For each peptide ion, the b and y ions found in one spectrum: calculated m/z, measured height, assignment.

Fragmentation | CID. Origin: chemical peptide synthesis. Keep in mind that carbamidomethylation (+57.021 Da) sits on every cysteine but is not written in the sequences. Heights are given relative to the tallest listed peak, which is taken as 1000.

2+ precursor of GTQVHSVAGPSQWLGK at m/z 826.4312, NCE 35
287.135  42 b3
317.218  77 y3
386.203  39 b4
472.253  24 y9^2+
503.298  106 y4
511.257  21 b11^2+
523.262  251 b5
565.304  34 y11^2+
575.286  43 b12^2+
610.294  211 b6
631.356  72 y5
633.833  378 y12^2+
668.326  99 b13^2+
683.367  81 y13^2+
709.363  399 b7
718.388  109 y6
724.868  80 b14^2+
747.397  94 y14^2+
753.378  109 b15^2+
780.400  557 b8
797.920  92 y15^2+
815.441  337 y7
837.421  150 b9
872.462  941 y8
934.474  16 b10
943.500  1000 y9
1021.506  68 b11
1042.568  392 y10
1129.600  812 y11
1149.565  122 b12
1266.659  487 y12
1335.644  118 b13
1365.727  62 y13
1448.728  250 b14
1493.786  1 y14
1505.750  66 b15

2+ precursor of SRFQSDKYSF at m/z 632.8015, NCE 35
244.140  61 b2
253.118  125 y2
330.155  1 y5^2+
361.167  9 b6^2+
391.209  41 b3
416.182  86 y3
425.214  33 b7^2+
437.701  12 y7^2+
506.746  1000 b8^2+
511.235  10 y8^2+
519.267  316 b4
544.277  146 y4
550.262  620 b9^2+
589.285  27 y9^2+
606.299  162 b5
659.304  22 y5
721.326  563 b6
746.336  48 y6
849.421  593 b7
874.394  6 y7
1012.485  143 b8
1021.463  32 y8
1099.517  7 b9
1177.564  1 y9

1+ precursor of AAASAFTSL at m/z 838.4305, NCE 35
301.151  68 b4
320.182  50 y3
372.188  122 b5
467.250  202 y4
519.256  389 b6
538.287  81 y5
620.304  510 b7
625.319  179 y6
696.356  865 y7
707.336  1000 b8
767.393  22 y8

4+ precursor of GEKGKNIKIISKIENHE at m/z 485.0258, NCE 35
143.063  1 y2^2+
148.060  36 y1
158.087  1 b3^2+
167.432  1 b5^3+
187.071  30 b2
200.085  10 y3^2+
243.141  20 b7^3+
250.645  5 b5^2+
257.133  9 y6^3+
285.119  40 y2
285.840  5 b8^3+
286.143  5 y7^3+
307.666  14 b6^2+
315.166  11 b3
321.148  143 y5^2+
323.838  5 y8^3+
361.229  9 b10^3+
361.533  9 y9^3+
364.208  37 b7^2+
372.188  16 b4
385.196  42 y6^2+
390.240  7 b11^3+
399.162  109 y3
404.231  39 y10^3+
428.256  239 b8^2+
428.712  239 y7^2+
432.938  126 b12^3+
441.926  123 y11^3+
470.633  173 b13^3+
479.940  1 y12^3+
484.798  1 b9^2+
485.254  1 y8^2+
500.283  31 b5
513.647  51 b14^3+
522.638  19 y13^3+
528.205  164 y4
541.340  10 b10^2+
541.796  1000 y9^2+
551.661  17 b15^3+
584.856  587 b11^2+
605.843  134 y10^2+
614.326  23 b6
627.358  13 y16^3+
641.289  154 y5
648.904  373 b12^2+
662.385  48 y11^2+
705.446  10 b13^2+
719.407  47 y12^2+
727.410  60 b7
769.384  21 y6
783.454  10 y13^2+
811.965  34 y14^2+
826.988  12 b15^2+
855.505  18 b8
856.416  62 y7
895.518  4 b16^2+
968.589  12 b9
969.500  18 y8
1081.673  15 b10
1082.584  15 y9
1168.705  8 b11
1323.763  1 y11

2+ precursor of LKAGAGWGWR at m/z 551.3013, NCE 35
175.119  27 y1
221.145  1 b5^2+
242.186  125 b2
313.223  56 b3
331.164  5 y5^2+
361.198  27 y2
366.682  5 y6^2+
370.245  11 b4
371.206  35 b8^2+
395.193  11 y7^2+
418.220  53 y3
430.712  30 y8^2+
441.282  66 b5
494.759  301 y9^2+
498.303  61 b6
604.299  51 y4
661.320  140 y5
684.383  47 b7
732.358  57 y6
741.404  18 b8
789.379  294 y7
860.416  1000 y8
927.484  52 b9
988.511  8 y9

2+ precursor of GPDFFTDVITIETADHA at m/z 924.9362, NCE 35
270.108  13 b3
342.141  76 y3
413.178  54 y4
417.177  51 b4
429.204  9 y8^2+
514.226  162 y5
535.280  7 y10^2+
564.245  121 b5
643.268  599 y6
643.317  599 y12^2+
665.293  69 b6
756.352  278 y7
780.320  122 b7
790.386  60 y14^2+
847.899  41 y15^2+
857.400  1000 y8
879.388  623 b8
880.412  536 b16^2+
896.425  85 y16^2+
970.484  706 y9
992.472  564 b9
1069.552  225 y10
1093.520  209 b10
1184.579  271 y11
1206.604  302 b11
1285.627  541 y12
1335.647  92 b12
1432.695  174 y13
1436.694  70 b13
1507.731  67 b14
1579.764  44 y14
1622.758  15 b15
1694.791  14 y15

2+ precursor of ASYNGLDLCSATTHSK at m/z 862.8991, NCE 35
322.140  10 b3
371.204  76 y3
436.183  51 b4
446.203  5 y8^2+
472.251  205 y4
493.204  30 b5
502.745  14 y9^2+
560.259  28 y10^2+
573.299  227 y5
606.288  43 b6
644.336  159 y6
645.311  149 y12^2+
702.333  270 y13^2+
721.315  167 b7
731.368  433 y7
746.330  30 b14^2+
783.865  474 y14^2+
789.846  79 b15^2+
827.380  191 y15^2+
834.399  371 b8
891.399  675 y8
994.430  56 b9
1004.483  701 y9
1081.462  53 b10
1119.510  1000 y10
1152.499  42 b11
1232.594  150 y11
1253.547  28 b12
1289.615  362 y12
1354.594  24 b13
1403.658  90 y13
1491.653  114 b14
1566.722  6 y14
1578.685  42 b15

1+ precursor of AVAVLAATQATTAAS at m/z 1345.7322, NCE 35
450.219  4 y5
454.302  1 b5
521.257  2 y6
525.340  9 b6
596.377  14 b7
649.315  11 y7
697.424  19 b8
750.363  37 y8
821.400  11 y9
825.483  37 b9
892.437  21 y10
896.520  143 b10
997.568  112 b11
1005.521  31 y11
1098.615  97 b12
1104.589  5 y12
1169.652  406 b13
1240.690  1000 b14

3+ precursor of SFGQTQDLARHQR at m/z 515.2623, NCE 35
152.092  1 y2^2+
175.119  2 y1
235.108  100 b2
292.129  15 b3
298.672  2 y4^2+
303.178  1 y2
334.191  4 y5^2+
390.733  35 y6^2+
420.188  16 b4
440.236  3 y3
448.246  12 y7^2+
512.276  1 y8^2+
552.775  3 b10^2+
562.800  146 y9^2+
596.338  1 y4
621.305  3 b11^2+
626.829  74 y10^2+
649.294  4 b6
655.340  1000 y11^2+
667.375  5 y5
685.334  4 b12^2+
728.874  8 y12^2+
764.321  7 b7
948.442  1 b9

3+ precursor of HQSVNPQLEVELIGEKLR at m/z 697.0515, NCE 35
266.125  103 b2
273.174  6 y4^2+
288.203  31 y2
301.685  8 y5^2+
332.164  12 b6^2+
353.157  20 b3
358.227  24 y6^2+
396.193  34 b7^2+
414.769  49 y7^2+
416.298  90 y3
452.225  25 b4
452.735  102 b8^2+
479.290  31 y8^2+
517.257  136 b9^2+
528.824  61 y9^2+
545.341  80 y4
566.268  266 b5
593.346  37 y10^2+
602.362  447 y5
631.312  162 b11^2+
649.888  27 y11^2+
663.321  5 b6
687.854  161 b12^2+
713.917  10 y12^2+
715.446  172 y6
744.396  22 b13^2+
762.443  228 y13^2+
772.907  52 b14^2+
791.379  98 b7
819.465  125 y14^2+
828.530  172 y7
837.428  19 b15^2+
868.999  82 y15^2+
901.476  3 b16^2+
904.464  68 b8
912.515  1000 y16^2+
957.573  195 y8
958.018  195 b17^2+
976.544  383 y17^2+
1033.506  81 b9
1056.641  114 y9
1132.575  34 b10
1185.684  71 y10
1261.617  51 b11
1298.768  37 y11
1374.701  20 b12
1426.826  1 y12
1487.785  8 b13
1523.879  4 y13
1637.922  1 y14
1673.849  2 b15

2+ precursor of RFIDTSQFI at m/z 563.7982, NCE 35
279.170  251 y2
304.177  7 b2
317.171  4 b5^2+
360.687  6 b6^2+
407.229  29 y3
417.261  60 b3
424.717  40 b7^2+
494.261  38 y4
498.251  1000 b8^2+
532.288  60 b4
595.309  17 y5
633.336  68 b5
710.336  33 y6
720.367  59 b6
823.420  9 y7
848.426  548 b7
970.488  1 y8
995.495  157 b8

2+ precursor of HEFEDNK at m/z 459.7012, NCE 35
147.113  35 y1
253.116  2 y4^2+
261.156  706 y2
267.109  226 b2
272.114  2 b4^2+
326.650  8 y5^2+
376.183  58 y3
414.177  50 b3
505.225  26 y4
543.220  101 b4
652.294  332 y5
658.247  1000 b5
772.290  73 b6
781.336  174 y6